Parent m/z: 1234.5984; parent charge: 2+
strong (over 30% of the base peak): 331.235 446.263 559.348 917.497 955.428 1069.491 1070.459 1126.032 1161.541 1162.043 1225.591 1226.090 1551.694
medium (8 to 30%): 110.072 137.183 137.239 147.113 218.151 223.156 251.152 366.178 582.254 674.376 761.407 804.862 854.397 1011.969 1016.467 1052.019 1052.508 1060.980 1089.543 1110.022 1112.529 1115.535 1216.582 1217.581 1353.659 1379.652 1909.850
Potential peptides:
* HIDTDRFMVTYGDGVSDIDIAK | confident
Mods: none | Monoisotopic mass: 2467.1689 Da | Error: +5.4 ppm | Matched intensity: 87% | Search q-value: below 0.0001 | Source protein: Glucose-1-phosphate cytidylyl-transferase (DVU_0072, Q72FZ1) | Protein positions: 117-138 | Taxon: Nitratidesulfovibrio vulgaris | Precursor neutral mass: 2467.182 Da | Order not fixed by the main ion series: H1-I2, T4-D5, R6-M8, G12-D13
Annotation: 110.072 -> immonium H; 147.113 -> y1; 218.151 -> y2; 223.156 -> a2; 251.152 -> b2; 331.235 -> y3; 366.178 -> b3; 446.263 -> y4; 559.348 -> y5; 582.254 -> b5; 674.376 -> y6; 761.407 -> y7; 804.862 -> b14²⁺; 854.397 -> b15²⁺; 917.497 -> y9; 955.428 -> b17²⁺; 1011.969 -> b18²⁺; 1016.467 -> b8; 1052.019 -> y19²⁺; 1069.491 -> b19²⁺; 1089.543 -> y11; 1115.535 -> b9; 1126.032 -> b20²⁺; 1161.541 -> b21²⁺; 1162.043 -> b21²⁺ 13C; 1216.582 -> b10; 1217.581 -> b10 13C; 1225.591 -> prec-H2O²⁺; 1226.090 -> prec-NH3²⁺; 1353.659 -> y13; 1379.652 -> b11; 1551.694 -> b13; 1909.850 -> b17

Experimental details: The study covers Nitratidesulfovibrio vulgaris str. Hildenborough and Methanococcus maripaludis S2. The sample: material: whole cells; medium: CCMA medium, anaerobic, 37 °C; time: stationary phase. Cleaved with trypsin. Mass spectrometer: Orbitrap Exploris 480. Fragmentation method: HCD.